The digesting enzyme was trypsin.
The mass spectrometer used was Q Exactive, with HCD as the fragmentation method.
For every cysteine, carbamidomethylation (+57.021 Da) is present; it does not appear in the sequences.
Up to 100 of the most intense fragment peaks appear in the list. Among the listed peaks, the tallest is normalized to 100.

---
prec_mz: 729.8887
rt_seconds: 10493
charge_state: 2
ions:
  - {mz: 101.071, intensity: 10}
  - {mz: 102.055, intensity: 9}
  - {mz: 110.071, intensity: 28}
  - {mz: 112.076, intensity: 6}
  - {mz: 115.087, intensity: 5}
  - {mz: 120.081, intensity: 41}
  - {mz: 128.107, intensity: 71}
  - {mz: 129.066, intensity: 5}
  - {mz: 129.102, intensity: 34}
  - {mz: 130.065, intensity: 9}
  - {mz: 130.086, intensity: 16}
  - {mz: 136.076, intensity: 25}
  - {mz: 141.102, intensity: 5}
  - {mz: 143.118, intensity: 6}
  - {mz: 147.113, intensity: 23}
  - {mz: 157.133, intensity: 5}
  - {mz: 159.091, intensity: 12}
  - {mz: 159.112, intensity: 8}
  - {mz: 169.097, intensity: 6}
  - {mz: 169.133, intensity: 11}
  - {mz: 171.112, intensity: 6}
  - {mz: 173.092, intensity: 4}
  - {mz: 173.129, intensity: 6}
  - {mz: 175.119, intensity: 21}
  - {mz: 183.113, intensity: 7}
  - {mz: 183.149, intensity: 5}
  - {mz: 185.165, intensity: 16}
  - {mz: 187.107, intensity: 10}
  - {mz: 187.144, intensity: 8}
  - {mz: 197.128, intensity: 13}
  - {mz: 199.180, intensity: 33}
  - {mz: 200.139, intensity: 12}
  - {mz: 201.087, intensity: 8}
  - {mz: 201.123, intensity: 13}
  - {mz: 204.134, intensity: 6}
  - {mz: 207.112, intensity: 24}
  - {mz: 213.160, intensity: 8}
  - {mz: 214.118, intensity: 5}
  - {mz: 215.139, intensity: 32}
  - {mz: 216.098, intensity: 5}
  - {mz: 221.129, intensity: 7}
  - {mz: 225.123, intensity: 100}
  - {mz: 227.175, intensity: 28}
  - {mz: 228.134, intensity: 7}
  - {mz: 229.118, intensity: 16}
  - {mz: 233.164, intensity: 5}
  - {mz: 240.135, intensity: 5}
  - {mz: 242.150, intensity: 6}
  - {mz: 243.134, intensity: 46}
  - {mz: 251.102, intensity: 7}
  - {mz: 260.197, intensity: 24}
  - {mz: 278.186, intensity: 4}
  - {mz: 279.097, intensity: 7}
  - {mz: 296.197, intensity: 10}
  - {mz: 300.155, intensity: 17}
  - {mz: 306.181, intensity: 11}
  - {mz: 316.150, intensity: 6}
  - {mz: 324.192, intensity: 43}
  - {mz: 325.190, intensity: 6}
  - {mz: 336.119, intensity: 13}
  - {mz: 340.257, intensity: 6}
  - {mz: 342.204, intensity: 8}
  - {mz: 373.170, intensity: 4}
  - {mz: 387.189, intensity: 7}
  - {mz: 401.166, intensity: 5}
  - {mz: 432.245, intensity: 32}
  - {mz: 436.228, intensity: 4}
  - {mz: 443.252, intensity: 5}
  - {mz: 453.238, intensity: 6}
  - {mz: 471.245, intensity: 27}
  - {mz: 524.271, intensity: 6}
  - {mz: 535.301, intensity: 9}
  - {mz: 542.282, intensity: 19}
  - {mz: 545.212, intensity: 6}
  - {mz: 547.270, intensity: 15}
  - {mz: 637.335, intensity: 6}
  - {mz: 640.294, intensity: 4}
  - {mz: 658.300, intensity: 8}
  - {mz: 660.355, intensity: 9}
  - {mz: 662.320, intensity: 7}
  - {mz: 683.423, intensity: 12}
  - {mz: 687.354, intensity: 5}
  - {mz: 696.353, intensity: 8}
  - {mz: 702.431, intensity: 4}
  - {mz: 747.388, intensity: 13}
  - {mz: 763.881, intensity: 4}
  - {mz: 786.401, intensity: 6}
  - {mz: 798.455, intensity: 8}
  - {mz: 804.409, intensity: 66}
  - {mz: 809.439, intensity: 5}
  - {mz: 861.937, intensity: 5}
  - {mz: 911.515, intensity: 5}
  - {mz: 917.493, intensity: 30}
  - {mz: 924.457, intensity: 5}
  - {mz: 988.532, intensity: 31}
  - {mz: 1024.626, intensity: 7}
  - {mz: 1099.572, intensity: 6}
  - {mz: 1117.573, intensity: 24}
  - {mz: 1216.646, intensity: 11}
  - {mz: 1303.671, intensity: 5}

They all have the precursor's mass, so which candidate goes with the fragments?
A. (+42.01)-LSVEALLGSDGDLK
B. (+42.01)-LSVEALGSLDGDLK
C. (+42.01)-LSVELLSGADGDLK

B. Totals of matched b and y ions: 14 for A, 16 for B and 11 for C.

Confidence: 0.85
Fragment ions: 102.055 [imm E] | 128.107 [a1] | 129.102 [y1-18] | 130.086 [y1-17] | 143.118 [LG-28 internal] | 147.113 [y1] | 159.112 [SV-28 internal] | 169.097 [SV-18 internal] | 171.112 [LG internal] | 173.092 [EA-28 internal] | 173.129 [SL-28 internal] | 183.113 [SL-18 internal] | 187.107 [SV internal] | 201.087 [EA internal] | 201.123 [SL internal] | 215.139 [a2] | 225.123 [b2-18] | 229.118 [VE internal] | 242.150 [ALG internal] | 243.134 [b2] | 260.197 [y2] | 300.155 [VEA internal] | 316.150 [SVE internal] | 324.192 [b3-18] | 342.204 [b3] | 373.170 [GSLD internal] | 387.189 [SVEA internal] | 401.166 [LDGD internal] | 432.245 [y4] | 443.252 [a4] | 453.238 [b4-18] | 471.245 [b4] | 524.271 [b5-18] | 542.282 [b5] | 547.270 [y5] | 660.355 [y6] | 747.388 [y7] | 786.401 [y8-18] | 804.409 [y8] | 917.493 [y9] | 988.532 [y10] | 1099.572 [y11-18] | 1117.573 [y11] | 1216.646 [y12] | 1303.671 [y13]